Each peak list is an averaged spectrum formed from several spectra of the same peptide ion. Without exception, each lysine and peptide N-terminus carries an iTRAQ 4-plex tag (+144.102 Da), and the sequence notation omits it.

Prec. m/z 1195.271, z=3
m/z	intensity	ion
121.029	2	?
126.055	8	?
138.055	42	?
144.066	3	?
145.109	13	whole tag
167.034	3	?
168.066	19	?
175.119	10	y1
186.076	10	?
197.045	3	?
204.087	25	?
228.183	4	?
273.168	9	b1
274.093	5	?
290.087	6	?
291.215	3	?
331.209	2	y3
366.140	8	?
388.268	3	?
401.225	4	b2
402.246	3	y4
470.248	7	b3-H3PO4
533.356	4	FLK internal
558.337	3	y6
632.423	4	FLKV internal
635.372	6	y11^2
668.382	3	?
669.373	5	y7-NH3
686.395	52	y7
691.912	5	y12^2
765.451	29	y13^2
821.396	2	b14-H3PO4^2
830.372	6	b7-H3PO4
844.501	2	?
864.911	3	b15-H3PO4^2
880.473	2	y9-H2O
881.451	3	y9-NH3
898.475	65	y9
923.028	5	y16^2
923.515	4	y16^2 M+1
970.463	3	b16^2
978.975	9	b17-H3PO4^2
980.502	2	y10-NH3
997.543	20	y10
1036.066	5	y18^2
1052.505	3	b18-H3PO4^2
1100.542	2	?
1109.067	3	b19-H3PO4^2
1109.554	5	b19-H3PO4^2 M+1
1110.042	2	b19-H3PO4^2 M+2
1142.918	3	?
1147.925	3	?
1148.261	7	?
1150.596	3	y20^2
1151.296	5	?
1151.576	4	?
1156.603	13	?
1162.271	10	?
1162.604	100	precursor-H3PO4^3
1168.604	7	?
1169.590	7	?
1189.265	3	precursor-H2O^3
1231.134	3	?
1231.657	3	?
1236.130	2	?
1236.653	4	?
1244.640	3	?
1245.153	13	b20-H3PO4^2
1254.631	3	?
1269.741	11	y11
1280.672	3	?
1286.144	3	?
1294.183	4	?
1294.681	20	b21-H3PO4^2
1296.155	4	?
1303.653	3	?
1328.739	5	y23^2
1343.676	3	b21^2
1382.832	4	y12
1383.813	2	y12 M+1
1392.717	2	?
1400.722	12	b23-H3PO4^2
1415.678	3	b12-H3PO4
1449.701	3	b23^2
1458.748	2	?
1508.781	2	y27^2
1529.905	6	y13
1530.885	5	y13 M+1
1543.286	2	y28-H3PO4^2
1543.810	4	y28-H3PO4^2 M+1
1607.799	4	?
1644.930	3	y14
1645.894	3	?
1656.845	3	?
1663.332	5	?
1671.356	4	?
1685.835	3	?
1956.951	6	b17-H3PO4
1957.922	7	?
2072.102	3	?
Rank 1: QQS(+79.97)TGSDRLSQTPESLDFLKVPDQGVAGVR (likely, 80%); alternatively QQSTGS(+79.97)DRLSQTPESLDFLKVPDQGVAGVR (long shot, 5%)
Organism: Mus musculus

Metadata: Source organism: Mus musculus. Precursors were fragmented using HCD.